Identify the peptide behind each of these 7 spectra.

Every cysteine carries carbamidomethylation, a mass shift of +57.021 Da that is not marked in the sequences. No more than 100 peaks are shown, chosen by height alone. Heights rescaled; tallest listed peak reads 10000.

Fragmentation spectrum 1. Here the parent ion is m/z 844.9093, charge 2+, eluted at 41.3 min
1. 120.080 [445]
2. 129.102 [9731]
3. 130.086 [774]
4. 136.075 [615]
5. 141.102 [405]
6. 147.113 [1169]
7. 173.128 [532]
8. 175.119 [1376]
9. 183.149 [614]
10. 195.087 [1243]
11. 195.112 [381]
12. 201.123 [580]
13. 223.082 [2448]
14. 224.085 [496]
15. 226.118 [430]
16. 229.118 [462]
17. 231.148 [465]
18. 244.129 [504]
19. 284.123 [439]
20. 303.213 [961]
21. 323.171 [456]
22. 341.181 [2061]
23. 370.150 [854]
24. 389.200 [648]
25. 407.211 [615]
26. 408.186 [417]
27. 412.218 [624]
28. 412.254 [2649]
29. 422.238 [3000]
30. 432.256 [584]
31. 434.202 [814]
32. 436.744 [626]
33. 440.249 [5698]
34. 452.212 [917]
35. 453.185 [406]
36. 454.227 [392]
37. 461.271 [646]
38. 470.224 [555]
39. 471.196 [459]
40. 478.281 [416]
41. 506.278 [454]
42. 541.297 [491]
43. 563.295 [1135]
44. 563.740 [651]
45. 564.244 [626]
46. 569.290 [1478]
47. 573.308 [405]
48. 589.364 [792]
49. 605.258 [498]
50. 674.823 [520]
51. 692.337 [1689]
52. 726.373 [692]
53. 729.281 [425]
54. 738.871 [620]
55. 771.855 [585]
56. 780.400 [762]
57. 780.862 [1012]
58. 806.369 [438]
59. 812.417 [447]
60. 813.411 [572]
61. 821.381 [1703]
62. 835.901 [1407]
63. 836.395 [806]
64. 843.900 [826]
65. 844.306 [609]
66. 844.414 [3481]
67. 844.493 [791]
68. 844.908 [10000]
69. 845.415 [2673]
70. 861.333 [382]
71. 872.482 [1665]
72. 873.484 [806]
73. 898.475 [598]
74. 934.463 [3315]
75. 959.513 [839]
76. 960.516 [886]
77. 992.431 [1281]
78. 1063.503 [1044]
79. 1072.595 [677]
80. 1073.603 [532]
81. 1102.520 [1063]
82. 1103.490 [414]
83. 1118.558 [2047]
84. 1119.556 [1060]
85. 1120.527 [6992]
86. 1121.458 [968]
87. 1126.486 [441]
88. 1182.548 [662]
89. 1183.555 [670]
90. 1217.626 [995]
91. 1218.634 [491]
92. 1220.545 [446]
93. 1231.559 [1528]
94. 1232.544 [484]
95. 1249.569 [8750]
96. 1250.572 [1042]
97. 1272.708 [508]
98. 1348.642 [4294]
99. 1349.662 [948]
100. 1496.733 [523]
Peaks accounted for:
- y1, 147.113
- y2, 303.213
- y3, 432.256
- y4, 563.295
- y5, 692.337
- y6, 821.381
- y7, 934.463
- y8, 1063.503
- y9, 1120.527
- y10, 1249.569
- y11, 1348.642
- y11^2+, 674.823
- y12^2+, 738.871
- b3, 341.181
- b4, 440.249
- b5, 569.290
- b13^2+, 771.855
- y1-18, 129.102
- y1-17, 130.086
- y9-18, 1102.520
- y9-17, 1103.490
- y10-18, 1231.559
- y10-17, 1232.544
- b3-18, 323.171
- b4-18, 422.238
- a4, 412.254
- a5, 541.297
- precursor-18^2+, 835.901
- precursor^2+, 844.908
- VE-28 internal, 201.123
- VE internal, 229.118
- precursor^2+ isotope, 845.415
- y10 isotope, 1250.572
Proposed peptides:
* [Gln->pyro-Glu]-QTKVEGELEEMERK - 0.99
Share of listed intensity explained: 61%
Cleavages seen: 12 of 13
Protein match: Myosin-10 (MYH10, P35580)

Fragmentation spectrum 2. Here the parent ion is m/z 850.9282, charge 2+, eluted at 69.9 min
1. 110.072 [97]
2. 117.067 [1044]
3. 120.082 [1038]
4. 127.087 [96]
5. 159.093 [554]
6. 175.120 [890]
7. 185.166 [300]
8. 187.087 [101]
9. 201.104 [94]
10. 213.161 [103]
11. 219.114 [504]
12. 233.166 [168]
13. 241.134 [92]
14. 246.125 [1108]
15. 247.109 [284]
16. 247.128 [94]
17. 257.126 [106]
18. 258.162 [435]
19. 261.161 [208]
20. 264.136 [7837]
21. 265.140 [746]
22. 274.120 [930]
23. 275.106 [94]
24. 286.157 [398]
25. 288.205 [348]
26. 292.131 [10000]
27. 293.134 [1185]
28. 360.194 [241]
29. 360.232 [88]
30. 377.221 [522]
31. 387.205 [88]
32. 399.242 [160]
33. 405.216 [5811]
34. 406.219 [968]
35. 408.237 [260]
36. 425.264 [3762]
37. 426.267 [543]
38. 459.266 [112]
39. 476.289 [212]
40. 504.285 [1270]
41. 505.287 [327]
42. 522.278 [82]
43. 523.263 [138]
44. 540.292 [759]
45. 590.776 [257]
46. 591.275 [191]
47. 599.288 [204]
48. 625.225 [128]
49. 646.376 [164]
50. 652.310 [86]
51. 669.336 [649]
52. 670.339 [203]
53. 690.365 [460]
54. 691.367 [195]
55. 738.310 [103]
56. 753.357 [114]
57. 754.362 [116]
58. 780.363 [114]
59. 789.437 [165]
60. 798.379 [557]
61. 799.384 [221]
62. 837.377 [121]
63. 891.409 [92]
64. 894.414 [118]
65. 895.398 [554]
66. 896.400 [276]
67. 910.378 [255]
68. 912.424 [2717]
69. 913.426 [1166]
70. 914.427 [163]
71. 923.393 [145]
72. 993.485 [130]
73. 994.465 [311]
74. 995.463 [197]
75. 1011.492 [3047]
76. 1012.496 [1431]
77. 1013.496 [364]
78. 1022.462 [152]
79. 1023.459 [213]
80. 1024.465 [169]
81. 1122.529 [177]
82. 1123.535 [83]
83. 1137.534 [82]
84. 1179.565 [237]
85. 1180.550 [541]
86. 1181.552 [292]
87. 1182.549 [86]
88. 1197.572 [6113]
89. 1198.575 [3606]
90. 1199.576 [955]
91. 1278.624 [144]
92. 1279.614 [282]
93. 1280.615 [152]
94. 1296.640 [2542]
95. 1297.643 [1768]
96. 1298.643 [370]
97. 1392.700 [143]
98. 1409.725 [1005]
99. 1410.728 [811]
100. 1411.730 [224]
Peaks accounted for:
- y1, 175.120
- y2, 288.205
- y3, 425.264
- y4, 540.292
- y5, 669.336
- y6, 798.379
- y7, 912.424
- y8, 1011.492
- y9, 1197.572
- y9^2+, 599.288
- y10, 1296.640
- y11, 1409.725
- b2, 292.131
- b3, 405.216
- b4, 504.285
- b5, 690.365
- b6, 789.437
- y3-17, 408.237
- y4-18, 522.278
- y4-17, 523.263
- y5-17, 652.310
- y6-18, 780.363
- y7-18, 894.414
- y7-17, 895.398
- y8-18, 993.485
- y8-17, 994.465
- y9-18, 1179.565
- y9-17, 1180.550
- y9-17^2+, 590.776
- y10-18, 1278.624
- y10-17, 1279.614
- y11-17, 1392.700
- b2-18, 274.120
- b3-18, 387.205
- a1, 117.067
- a2, 264.136
- a3, 377.221
- a4, 476.289
- LV-28 internal, 185.166
- LV internal, 213.161
- FL-28 internal, 233.166
- VW-28 internal, 258.162
- FL internal, 261.161
- VW internal, 286.157
- FLV internal, 360.232
- LVW internal, 399.242
- Imm-H, 110.072
- Imm-F, 120.082
- Imm-W, 159.093
- a2 isotope, 265.140
- b2 isotope, 293.134
- b3 isotope, 406.219
- y3 isotope, 426.267
- b4 isotope, 505.287
- y9-17^2+ isotope, 591.275
- y5 isotope, 670.339
- b5 isotope, 691.367
- y6 isotope, 799.384
- y7-17 isotope, 896.400
- y7 isotope, 913.426
- y7 2nd isotope, 914.427
- y8-17 isotope, 995.463
- y8 isotope, 1012.496
- y8 2nd isotope, 1013.496
- y9-17 isotope, 1181.552
- y9-17 2nd isotope, 1182.549
- y9 isotope, 1198.575
- y9 2nd isotope, 1199.576
- y10-17 isotope, 1280.615
- y10 isotope, 1297.643
- y10 2nd isotope, 1298.643
- y11 isotope, 1410.728
- y11 2nd isotope, 1411.730
Proposed peptides:
* [Carbamyl]-TFLVWVNEEDHLR - 0.99
Share of listed intensity explained: 94%
Cleavages seen: 11 of 12
Protein match: Creatine kinase B-type (CKB, P12277)

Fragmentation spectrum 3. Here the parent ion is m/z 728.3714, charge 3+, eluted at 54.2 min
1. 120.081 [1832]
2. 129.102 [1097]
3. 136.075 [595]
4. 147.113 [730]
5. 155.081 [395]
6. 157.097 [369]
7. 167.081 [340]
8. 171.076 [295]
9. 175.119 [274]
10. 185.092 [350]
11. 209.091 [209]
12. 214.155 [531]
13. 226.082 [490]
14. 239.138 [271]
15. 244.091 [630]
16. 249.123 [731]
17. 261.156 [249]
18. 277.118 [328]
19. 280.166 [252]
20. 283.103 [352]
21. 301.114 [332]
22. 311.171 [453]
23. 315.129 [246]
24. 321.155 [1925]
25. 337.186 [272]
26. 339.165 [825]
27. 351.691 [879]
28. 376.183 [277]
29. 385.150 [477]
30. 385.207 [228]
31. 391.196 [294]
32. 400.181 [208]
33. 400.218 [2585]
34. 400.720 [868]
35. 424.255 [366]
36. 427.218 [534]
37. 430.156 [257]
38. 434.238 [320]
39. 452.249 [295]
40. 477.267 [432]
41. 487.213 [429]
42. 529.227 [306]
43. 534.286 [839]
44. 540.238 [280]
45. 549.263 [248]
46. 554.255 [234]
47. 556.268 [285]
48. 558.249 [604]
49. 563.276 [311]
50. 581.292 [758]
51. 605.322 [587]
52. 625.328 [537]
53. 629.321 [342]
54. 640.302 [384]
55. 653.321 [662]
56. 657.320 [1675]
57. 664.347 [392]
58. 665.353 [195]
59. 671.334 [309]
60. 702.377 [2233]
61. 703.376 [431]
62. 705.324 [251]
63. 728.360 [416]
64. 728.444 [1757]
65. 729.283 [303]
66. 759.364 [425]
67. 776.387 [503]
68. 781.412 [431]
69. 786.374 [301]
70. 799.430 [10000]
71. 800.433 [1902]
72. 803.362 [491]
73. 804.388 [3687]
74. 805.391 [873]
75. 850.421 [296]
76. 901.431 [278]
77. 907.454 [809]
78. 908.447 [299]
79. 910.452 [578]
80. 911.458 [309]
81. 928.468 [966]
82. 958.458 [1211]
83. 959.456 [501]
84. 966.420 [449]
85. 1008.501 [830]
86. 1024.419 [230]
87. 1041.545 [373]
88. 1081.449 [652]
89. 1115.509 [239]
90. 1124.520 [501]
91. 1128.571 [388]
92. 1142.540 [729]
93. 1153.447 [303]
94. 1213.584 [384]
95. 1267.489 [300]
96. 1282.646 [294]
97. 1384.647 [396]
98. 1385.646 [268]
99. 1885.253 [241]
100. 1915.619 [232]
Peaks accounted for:
- y1, 147.113
- y5, 477.267
- y5^2+, 239.138
- y6, 534.286
- y7, 605.322
- y8, 702.377
- y8^2+, 351.691
- y9, 799.430
- y9^2+, 400.218
- y10, 928.468
- y11, 1041.545
- y12, 1128.571
- y14, 1282.646
- b5, 487.213
- b6, 558.249
- b7, 657.320
- b8, 804.388
- b9, 901.431
- b10, 958.458
- b12, 1142.540
- b14, 1384.647
- y1-18, 129.102
- y9-18, 781.412
- y10-18, 910.452
- b6-18, 540.238
- b7-17, 640.302
- b8-18, 786.374
- b12-18, 1124.520
- a7, 629.321
- a8, 776.387
- PG internal, 155.081
- GV internal, 157.097
- PS-18 internal, 167.081
- PS internal, 185.092
- DGA internal, 244.091
- GADA internal, 315.129
- PGPS internal, 339.165
- PAGSS internal, 400.181
- PSLE internal, 427.218
- PGPSL internal, 452.249
- PGPSLE internal, 581.292
- Imm-F, 120.081
- y9^2+ isotope, 400.720
- y8 isotope, 703.376
- y9 isotope, 800.433
- b8 isotope, 805.391
- y10-18 isotope, 911.458
- b10 isotope, 959.456
- b14 isotope, 1385.646
Proposed peptides:
* KDGADAVFPGPSLEPPAGSSGVK - 0.99
Share of listed intensity explained: 68%
Cleavages seen: 15 of 22
Protein match: Rho GTPase-activating protein 45 (ARHGAP45, Q92619)

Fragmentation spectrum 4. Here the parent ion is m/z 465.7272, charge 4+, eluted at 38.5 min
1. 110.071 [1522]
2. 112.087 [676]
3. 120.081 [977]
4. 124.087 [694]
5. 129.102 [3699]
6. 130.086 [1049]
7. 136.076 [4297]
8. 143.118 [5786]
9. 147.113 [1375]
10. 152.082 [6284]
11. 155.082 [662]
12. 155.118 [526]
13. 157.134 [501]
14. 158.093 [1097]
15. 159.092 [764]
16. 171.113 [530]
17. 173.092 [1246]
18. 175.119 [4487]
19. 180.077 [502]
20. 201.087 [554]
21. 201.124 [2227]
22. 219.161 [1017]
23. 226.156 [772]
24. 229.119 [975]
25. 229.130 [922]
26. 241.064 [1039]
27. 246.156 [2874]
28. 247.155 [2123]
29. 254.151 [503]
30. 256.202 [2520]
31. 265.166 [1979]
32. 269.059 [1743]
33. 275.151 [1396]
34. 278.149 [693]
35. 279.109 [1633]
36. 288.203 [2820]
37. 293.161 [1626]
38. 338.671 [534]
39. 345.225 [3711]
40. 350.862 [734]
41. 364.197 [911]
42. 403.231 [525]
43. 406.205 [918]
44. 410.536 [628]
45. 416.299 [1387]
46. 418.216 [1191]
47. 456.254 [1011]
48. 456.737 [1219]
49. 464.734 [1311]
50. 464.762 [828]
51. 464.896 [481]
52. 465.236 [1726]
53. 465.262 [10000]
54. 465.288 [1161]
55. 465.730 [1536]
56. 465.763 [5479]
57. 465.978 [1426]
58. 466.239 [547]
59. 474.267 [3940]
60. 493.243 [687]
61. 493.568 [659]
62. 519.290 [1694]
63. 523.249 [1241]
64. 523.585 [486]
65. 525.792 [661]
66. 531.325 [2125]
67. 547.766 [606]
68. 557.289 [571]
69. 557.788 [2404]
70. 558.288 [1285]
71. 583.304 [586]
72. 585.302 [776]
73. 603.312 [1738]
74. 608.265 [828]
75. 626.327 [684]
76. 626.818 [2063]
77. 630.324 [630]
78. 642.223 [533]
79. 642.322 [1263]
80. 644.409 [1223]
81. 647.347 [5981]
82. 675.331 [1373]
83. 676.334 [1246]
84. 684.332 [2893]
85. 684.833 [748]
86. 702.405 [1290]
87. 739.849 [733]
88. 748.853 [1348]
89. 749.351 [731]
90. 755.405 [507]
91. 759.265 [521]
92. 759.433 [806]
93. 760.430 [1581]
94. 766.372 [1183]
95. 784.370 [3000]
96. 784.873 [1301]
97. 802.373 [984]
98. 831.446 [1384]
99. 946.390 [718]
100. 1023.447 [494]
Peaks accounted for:
- y1, 175.119
- y2, 246.156
- y3, 345.225
- y4, 474.267
- y5, 603.312
- y6, 766.372
- y8^2+, 525.792
- y8^3+, 350.862
- y9^2+, 583.304
- y10^2+, 626.818
- y10^3+, 418.216
- y11^2+, 684.332
- y12^2+, 748.853
- y13^2+, 784.370
- y13^3+, 523.249
- b1, 180.077
- b2, 293.161
- b3, 364.197
- b4, 493.243
- b5, 608.265
- b9^2+, 547.766
- y1-17, 158.093
- y2-17, 229.130
- y4-18, 456.254
- y5-18, 585.302
- y11-18^2+, 675.331
- y12-18^2+, 739.849
- b2-18, 275.151
- a1, 152.082
- a2, 265.166
- precursor^4+, 465.730
- VA-28 internal, 143.118
- VA internal, 171.113
- AE-28 internal, 173.092
- AE internal, 201.087
- EV-28 internal, 201.124
- EV internal, 229.119
- Imm-H, 110.071
- Imm-R-17, 112.087
- Imm-Y, 136.076
- precursor^4+ isotope, 465.978
- y13^3+ isotope, 523.585
- y11^2+ isotope, 684.833
- y12^2+ isotope, 749.351
- y13^2+ isotope, 784.873
Proposed peptides:
* [Acetyl]-HIAEDSDRKYEEVAR - 0.99
Share of listed intensity explained: 49%
Cleavages seen: 13 of 14
Protein match: Tropomyosin beta chain (TPM2, P07951)

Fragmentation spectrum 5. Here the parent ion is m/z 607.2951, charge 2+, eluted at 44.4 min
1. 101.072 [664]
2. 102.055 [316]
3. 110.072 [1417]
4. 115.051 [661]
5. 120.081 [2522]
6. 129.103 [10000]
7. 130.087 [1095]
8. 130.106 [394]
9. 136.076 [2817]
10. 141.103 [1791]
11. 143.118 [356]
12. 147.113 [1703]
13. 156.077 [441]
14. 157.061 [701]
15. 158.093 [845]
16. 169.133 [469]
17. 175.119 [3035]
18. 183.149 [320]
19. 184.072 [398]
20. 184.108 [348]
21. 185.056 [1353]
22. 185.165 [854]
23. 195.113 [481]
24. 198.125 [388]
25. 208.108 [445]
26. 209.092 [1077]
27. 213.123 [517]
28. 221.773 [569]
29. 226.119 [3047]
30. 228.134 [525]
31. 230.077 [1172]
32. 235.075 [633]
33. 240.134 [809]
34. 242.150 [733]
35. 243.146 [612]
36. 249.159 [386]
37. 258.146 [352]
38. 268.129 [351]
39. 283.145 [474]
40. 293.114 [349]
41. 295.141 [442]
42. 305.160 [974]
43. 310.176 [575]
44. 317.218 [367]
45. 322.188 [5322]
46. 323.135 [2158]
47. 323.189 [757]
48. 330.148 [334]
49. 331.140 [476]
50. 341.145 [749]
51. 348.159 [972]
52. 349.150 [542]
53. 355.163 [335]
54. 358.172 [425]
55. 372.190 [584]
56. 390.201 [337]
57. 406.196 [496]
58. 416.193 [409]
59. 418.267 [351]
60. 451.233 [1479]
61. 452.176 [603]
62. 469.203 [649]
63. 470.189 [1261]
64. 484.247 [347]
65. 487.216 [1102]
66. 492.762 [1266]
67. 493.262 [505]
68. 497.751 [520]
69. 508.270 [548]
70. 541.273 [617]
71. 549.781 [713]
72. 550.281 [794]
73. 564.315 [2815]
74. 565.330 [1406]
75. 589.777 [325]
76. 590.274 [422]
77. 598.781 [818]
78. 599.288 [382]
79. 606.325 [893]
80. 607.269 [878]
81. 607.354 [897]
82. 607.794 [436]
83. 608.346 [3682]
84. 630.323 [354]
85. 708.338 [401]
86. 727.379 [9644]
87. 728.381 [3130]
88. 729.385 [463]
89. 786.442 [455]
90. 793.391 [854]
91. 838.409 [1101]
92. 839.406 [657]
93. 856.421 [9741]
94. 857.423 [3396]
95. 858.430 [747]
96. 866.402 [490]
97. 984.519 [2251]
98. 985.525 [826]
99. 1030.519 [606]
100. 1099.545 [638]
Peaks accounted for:
- y1, 175.119
- y2, 322.188
- y3, 451.233
- y4, 564.315
- y5, 727.379
- y6, 856.421
- y7, 984.519
- y7^2+, 492.762
- y8, 1099.545
- y8^2+, 550.281
- b2, 230.077
- b3, 358.172
- b4, 487.216
- y1-17, 158.093
- y2-17, 305.160
- y6-18, 838.409
- y7-17^2+, 484.247
- y8-18^2+, 541.273
- b3-17, 341.145
- b4-18, 469.203
- b4-17, 470.189
- precursor-17^2+, 598.781
- KE-18 internal, 240.134
- KE internal, 258.146
- EY internal, 293.114
- LEF-18 internal, 372.190
- LEF internal, 390.201
- EYL internal, 406.196
- Imm-E, 102.055
- Imm-F, 120.081
- Imm-Y, 136.076
- y2 isotope, 323.189
- y7^2+ isotope, 493.262
- precursor-17^2+ isotope, 599.288
- y5 isotope, 728.381
- y5 2nd isotope, 729.385
- y6-18 isotope, 839.406
- y6 isotope, 857.423
- y6 2nd isotope, 858.430
- y7 isotope, 985.525
Proposed peptides:
* NN[Deamidated]KEYLEFR - 0.85
* N[Deamidated]NKEYLEFR - 0.10
Too few site-determining ions to place the modification firmly.
Share of listed intensity explained: 55%
Cleavages seen: 8 of 8
Protein match: Protein NipSnap homolog 1 (NIPSNAP1, Q9BPW8)

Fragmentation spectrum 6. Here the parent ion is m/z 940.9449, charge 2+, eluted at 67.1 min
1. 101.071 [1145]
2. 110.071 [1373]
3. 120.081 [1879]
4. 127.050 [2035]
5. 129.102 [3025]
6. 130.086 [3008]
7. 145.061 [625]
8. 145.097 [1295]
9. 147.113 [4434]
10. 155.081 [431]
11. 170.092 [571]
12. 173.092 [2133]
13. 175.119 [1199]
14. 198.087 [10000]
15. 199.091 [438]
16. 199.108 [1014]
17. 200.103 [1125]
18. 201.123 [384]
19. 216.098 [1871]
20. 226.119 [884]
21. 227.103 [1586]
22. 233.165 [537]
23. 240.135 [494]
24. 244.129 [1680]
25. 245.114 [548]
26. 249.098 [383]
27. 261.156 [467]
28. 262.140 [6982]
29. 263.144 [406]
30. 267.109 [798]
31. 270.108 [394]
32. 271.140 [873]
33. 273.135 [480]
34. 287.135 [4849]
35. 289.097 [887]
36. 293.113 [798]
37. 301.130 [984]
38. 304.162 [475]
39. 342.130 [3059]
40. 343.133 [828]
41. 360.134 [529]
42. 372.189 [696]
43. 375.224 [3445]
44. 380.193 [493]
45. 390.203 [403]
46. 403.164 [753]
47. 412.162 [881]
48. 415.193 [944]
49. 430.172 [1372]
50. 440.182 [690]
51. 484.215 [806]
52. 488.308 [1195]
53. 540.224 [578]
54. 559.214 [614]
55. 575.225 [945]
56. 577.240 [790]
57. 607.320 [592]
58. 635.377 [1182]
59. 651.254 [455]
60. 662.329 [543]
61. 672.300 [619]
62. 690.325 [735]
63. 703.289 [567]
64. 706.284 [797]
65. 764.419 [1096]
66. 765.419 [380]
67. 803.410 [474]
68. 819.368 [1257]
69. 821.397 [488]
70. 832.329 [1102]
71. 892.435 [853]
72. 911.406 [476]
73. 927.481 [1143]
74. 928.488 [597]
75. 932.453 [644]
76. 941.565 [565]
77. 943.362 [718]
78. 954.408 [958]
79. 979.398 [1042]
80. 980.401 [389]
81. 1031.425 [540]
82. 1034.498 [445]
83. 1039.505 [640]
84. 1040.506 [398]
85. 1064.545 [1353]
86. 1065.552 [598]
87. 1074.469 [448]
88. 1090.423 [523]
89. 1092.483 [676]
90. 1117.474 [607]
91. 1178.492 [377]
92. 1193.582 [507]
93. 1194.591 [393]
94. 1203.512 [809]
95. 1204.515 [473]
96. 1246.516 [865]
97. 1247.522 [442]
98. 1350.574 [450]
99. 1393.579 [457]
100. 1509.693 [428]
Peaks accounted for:
- y1, 147.113
- y2, 262.140
- y3, 375.224
- y4, 488.308
- y5, 635.377
- y6, 764.419
- y7, 927.481
- y8, 1064.545
- y9, 1193.582
- b1, 145.061
- b2, 216.098
- b3, 287.135
- b4, 415.193
- b5, 575.225
- b8, 954.408
- b9, 1117.474
- b10, 1246.516
- b11, 1393.579
- y1-18, 129.102
- y1-17, 130.086
- y2-18, 244.129
- y2-17, 245.114
- b2-18, 198.087
- AQ internal, 200.103
- EH-18 internal, 249.098
- EH internal, 267.109
- AAQ internal, 271.140
- HY-28 internal, 273.135
- QC internal, 289.097
- YE internal, 293.113
- HY internal, 301.130
- AQC internal, 360.134
- EFL-18 internal, 372.189
- LEH internal, 380.193
- EFL internal, 390.203
- CLE internal, 403.164
- EHY-18 internal, 412.162
- EHY internal, 430.172
- YEF internal, 440.182
- CLEH internal, 540.224
- EHYE internal, 559.214
- HYEF internal, 577.240
- Imm-Q, 101.071
- Imm-H, 110.071
- Imm-F, 120.081
- b2-18 isotope, 199.091
- y2 isotope, 263.144
- y6 isotope, 765.419
- y7 isotope, 928.488
- y8 isotope, 1065.552
- y9 isotope, 1194.591
- b10 isotope, 1247.522
Proposed peptides:
* [Carbamyl]-TAAQCLEHYEFLLDK - 0.99
Share of listed intensity explained: 66%
Cleavages seen: 14 of 14
Protein match: Cell division cycle 5-like protein (CDC5L, Q99459)

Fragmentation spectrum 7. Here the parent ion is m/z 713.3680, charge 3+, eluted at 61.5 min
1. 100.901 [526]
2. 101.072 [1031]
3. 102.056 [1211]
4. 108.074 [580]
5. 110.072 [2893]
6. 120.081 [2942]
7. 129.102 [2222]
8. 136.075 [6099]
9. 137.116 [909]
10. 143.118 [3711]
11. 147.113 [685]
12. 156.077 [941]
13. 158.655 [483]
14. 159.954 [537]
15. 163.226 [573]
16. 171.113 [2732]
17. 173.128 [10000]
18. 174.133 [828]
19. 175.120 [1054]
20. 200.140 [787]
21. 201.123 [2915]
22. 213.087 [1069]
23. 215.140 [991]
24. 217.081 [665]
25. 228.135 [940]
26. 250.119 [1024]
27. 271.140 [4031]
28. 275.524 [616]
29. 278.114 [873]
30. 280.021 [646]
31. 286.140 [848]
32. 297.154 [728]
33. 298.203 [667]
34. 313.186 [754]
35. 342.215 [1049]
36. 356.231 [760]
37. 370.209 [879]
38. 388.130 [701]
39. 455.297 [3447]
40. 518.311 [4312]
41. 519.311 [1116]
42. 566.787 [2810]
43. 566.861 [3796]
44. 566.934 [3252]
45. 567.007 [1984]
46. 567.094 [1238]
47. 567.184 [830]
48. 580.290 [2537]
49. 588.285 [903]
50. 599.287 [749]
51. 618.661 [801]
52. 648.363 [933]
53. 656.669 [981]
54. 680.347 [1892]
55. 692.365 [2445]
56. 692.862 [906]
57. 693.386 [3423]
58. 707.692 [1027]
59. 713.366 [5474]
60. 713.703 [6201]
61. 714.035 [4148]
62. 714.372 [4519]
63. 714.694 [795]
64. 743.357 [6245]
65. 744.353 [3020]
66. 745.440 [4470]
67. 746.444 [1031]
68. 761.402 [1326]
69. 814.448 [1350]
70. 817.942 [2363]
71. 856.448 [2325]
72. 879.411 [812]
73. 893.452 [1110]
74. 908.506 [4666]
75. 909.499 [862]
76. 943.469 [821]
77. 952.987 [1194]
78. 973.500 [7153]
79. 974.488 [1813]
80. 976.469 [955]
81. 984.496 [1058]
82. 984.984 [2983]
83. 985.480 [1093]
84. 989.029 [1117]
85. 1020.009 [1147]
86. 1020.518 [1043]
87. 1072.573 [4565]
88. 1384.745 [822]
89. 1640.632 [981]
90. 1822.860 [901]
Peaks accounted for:
- y1, 175.120
- y4, 518.311
- y6, 745.440
- y7, 908.506
- y11, 1384.745
- y12^2+, 761.402
- y13^2+, 817.942
- y16^2+, 984.496
- y16^3+, 656.669
- y17^2+, 1020.009
- y17^3+, 680.347
- b2, 171.113
- b3, 286.140
- b6-18, 599.287
- b17-18^2+, 973.500
- a2, 143.118
- precursor-17^3+, 707.692
- precursor^3+, 713.366
- Imm-H, 110.072
- Imm-Y, 136.075
- y4 isotope, 519.311
- precursor^3+ isotope, 713.703
- precursor^3+ 2nd isotope, 714.035
- precursor^3+ 3rd isotope, 714.372
- y6 isotope, 746.444
- y17^2+ isotope, 1020.518
Proposed peptides:
* VADM[Oxidation]ALHYANKYNIMLVR - 0.99
Share of listed intensity explained: 41%
Cleavages seen: 10 of 17
Protein match: T-complex protein 1 subunit theta (CCT8, P50990)

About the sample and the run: The sample was sourced from Homo sapiens. Protease: trypsin. Ion dissociation was performed by HCD.